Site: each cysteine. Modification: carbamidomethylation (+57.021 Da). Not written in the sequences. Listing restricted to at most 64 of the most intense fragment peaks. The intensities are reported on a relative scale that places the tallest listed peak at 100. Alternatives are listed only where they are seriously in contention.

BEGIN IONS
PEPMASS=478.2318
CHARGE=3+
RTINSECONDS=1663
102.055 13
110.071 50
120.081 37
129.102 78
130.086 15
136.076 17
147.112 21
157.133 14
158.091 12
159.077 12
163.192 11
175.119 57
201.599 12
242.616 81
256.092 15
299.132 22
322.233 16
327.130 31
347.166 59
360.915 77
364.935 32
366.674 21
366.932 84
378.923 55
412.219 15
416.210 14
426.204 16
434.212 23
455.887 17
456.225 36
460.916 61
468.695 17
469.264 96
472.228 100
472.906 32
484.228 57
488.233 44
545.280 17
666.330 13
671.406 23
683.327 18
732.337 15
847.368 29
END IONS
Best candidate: EGSAIKDTFHGDR
Conf.: 99%
Modified residues: none; Intensity explained: 44%; Cleavages seen: 7 of 12; Species: Bacillus atrophaeus; Residues the ladder does not order: E1-G2, S3-I5, T8-F9, G11-D12
Matched peaks: 472.228 -> prec-H2O+++; 242.616 -> y4++; 347.166 -> y3; 484.228 -> y4; 175.119 -> y1; 110.071 -> imm. H; 488.233 -> y8++; 120.081 -> imm. F; 327.130 -> b4-H2O; 847.368 -> y7; 366.674 -> y6++; 732.337 -> y6; 256.092 -> b3-H2O; 416.210 -> y11+++; 102.055 -> a1; 159.077 -> a2; 158.091 -> y1-NH3

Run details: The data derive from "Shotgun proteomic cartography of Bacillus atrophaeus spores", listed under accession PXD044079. Taxon: Bacillus atrophaeus ATCC 9372. Experimental condition: strain: ATCC 9372; material: spores; extract: SDS-PAGE single band, trypsin digest. Protease for the digest: trypsin. The peptides were measured on Q Exactive HF.